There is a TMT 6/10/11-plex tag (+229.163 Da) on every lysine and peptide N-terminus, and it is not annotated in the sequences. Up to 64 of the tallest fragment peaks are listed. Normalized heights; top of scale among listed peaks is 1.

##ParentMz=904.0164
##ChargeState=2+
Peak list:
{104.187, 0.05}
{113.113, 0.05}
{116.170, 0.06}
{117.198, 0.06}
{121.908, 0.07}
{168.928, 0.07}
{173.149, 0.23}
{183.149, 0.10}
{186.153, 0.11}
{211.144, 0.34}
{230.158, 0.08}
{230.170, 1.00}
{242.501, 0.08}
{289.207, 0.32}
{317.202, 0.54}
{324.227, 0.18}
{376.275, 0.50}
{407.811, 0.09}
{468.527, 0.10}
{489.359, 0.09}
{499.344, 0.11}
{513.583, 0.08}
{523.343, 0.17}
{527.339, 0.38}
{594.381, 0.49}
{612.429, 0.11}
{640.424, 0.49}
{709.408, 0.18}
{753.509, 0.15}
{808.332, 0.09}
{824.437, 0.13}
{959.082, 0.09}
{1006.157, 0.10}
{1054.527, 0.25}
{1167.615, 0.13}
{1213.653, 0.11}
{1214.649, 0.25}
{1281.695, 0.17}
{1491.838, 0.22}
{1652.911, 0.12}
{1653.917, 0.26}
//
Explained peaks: y1 (376.28) | y2 (523.34) | y3 (594.38) | y4 (709.41) | y5 (824.44) | y7 (1054.53) | y8 (1167.62) | b1 (317.20) | b3 (527.34) | b4 (640.42) | b5 (753.51) | b9 (1213.65) | a1 (289.21) | a3 (499.34) | a4 (612.43) | int(PL-28) (183.15) | int(PL) (211.14) | int(PLL) (324.23) | whole tag (230.17)
Candidate peptides: {"SPLLITEDDAFK": 0.99}
PTMs: only the fixed ones
Monoisotopic mass: 1806.0181 Da
Intensity explained: 69%
Bonds covered: 9 of 11
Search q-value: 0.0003
Protein's organism: Canis lupus
Order not shown by the fragments: P2-L3, T6-E7

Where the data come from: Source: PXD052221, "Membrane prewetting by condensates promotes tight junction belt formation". Sampled organism(s): Canis lupus familiaris. Experimental condition: strain: MDCK-II. Proteolysis was carried out with trypsin. MS/MS acquired on Orbitrap Fusion Lumos.